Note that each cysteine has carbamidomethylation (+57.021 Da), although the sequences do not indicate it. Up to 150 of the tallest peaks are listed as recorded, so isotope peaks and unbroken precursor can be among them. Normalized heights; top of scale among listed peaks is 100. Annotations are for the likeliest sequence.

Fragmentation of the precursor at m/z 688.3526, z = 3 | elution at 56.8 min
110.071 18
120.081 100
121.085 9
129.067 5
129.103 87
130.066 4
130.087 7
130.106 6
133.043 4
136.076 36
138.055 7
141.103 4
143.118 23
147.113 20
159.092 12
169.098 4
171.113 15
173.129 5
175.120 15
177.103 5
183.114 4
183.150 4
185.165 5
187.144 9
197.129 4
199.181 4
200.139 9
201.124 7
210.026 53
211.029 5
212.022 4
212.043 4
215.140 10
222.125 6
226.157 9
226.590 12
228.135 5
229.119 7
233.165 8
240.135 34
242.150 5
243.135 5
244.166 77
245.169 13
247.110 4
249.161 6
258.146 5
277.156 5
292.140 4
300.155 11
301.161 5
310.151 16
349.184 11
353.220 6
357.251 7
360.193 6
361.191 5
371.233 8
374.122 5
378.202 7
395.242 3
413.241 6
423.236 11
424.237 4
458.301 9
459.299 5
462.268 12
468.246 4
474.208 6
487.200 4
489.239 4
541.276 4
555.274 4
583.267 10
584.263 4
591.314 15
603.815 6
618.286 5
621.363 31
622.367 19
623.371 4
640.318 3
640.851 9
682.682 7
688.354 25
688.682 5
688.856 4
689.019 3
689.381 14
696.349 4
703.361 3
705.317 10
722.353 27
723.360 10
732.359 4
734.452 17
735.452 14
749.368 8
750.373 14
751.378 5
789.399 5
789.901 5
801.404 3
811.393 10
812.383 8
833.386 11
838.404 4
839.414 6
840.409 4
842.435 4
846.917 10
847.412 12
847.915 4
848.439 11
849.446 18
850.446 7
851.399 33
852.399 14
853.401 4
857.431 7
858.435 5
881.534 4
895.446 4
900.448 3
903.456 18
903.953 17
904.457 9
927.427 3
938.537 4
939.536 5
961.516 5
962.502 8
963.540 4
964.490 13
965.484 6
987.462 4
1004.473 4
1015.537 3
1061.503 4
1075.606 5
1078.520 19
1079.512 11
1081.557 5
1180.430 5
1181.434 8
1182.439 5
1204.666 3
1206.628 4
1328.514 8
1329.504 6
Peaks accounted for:
mz,ion
175.120,y(1) +R
349.184,y(3) +SS
462.268,y(4) +I
591.314,y(5) +E
722.353,y(6) +M
851.399,y(7) +E
964.490,y(8) +I
1078.520,y(9) +N
1206.628,y(10) +K
603.815,y(10)(2+)
789.399,y(13)(2+) +EEL
846.917,y(14)(2+) +D
903.456,y(15)(2+) +L
258.146,b(2) +EK
371.233,b(3) +L
857.431,b(7)
801.404,b(13)(2+)
705.317,y(6)-NH3
833.386,y(7)-H2O
1061.503,y(9)-NH3
838.404,y(14)-NH3(2+)
240.135,b(2)-H2O
353.220,b(3)-H2O
468.246,b(4)-H2O
839.414,b(7)-H2O
1081.557,b(9)-H2O
541.276,b(9)-H2O(2+)
682.682,precursor-NH3(3+)
688.354,precursor(3+)
374.122,int DEE
688.682,precursor(3+) iso1
689.019,precursor(3+) iso2
723.360,y(6) iso1
789.901,y(13)(2+) iso1
847.412,y(14)(2+) iso1
847.915,y(14)(2+) iso2
852.399,y(7) iso1
853.401,y(7) iso2
858.435,b(7) iso1
903.953,y(15)(2+) iso1
904.457,y(15)(2+) iso2
Match: EKLDEELKNIEMEISSR [near certain, 99%]
Modifications: none | Calculated monoisotopic mass: 2062.0252 Da | Error: +5.2 ppm | Share of listed intensity explained: 27% | Bonds covered: 12 of 16 | Species: Arabidopsis thaliana | Precursor neutral mass: 2062.036 Da
Likely also present: GLELLVSEGESIK, 2+, precursor 687.38. Ions: y(1) 147.113, b(2) 171.113, b(3) 300.155, b(4) 413.241, y(7) 749.368, y(8) 848.439

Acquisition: Sample organism: Arabidopsis thaliana. The sample: strain: Col-0; genotype: wild type; treatment: 15N metabolic labelling. Enzyme used for proteolysis: trypsin. The instrument was Orbitrap Exploris 240, and the fragmentation method was HCD.